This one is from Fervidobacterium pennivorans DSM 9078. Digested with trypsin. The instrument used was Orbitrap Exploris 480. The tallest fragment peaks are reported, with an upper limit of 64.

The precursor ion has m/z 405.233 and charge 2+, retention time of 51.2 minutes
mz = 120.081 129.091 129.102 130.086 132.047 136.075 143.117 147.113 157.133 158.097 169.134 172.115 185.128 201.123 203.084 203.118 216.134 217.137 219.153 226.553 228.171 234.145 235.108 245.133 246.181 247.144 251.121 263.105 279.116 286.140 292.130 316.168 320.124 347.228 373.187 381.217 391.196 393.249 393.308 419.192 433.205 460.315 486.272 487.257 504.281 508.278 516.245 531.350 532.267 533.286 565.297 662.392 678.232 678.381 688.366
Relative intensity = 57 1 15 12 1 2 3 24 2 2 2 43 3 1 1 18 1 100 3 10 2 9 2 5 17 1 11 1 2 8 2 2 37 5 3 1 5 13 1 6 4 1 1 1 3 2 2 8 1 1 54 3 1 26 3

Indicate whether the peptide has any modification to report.
Negative.

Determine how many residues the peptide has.
It has 7 residues.

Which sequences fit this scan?
1. FMAIISK (confidence 0.99)

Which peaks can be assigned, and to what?
ion	m/z
F immonium	120.081
y1-H2O	129.102
y1-NH3	130.086
y1	147.113
y2-H2O	216.134
y2	234.145
a2	251.121
b2	279.116
internal MAI	316.168
y3	347.228
y4	460.315
y5	531.350
y6	662.392
Probable second peptide in the scan: MIGDFVK, 2+, precursor 405.22. Ions: b2 245.133, y2 246.181, y3 393.249, y4 508.278, y5 565.297, y6 678.381